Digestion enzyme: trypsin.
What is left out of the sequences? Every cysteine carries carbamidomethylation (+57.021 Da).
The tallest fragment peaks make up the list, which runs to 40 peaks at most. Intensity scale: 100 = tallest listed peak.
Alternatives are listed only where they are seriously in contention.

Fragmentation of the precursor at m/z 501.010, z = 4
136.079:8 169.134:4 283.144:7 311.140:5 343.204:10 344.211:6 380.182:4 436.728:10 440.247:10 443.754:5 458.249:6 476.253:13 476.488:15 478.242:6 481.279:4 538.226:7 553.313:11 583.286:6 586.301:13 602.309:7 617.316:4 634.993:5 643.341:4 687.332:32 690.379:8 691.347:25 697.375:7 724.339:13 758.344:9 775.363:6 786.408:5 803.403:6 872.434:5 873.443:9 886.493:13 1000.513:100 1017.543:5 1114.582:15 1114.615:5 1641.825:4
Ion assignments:
imm Y	136.079
a2	169.134
y7^2	443.754
internal-PYYN	538.226
y4	553.313
y14^3	602.309
y5	690.379
y7	886.493
y8-17	1000.513
y8	1017.543
y9	1114.582
y13	1641.825
Peptide call: VPYYNIHPMPVHLHQR (90%)
Formula: C93H137N27O21S; Bond coverage: 7 of 15; Order not fixed by the main ion series: V1-P2, Y4-H7, P10-V11, L13-R16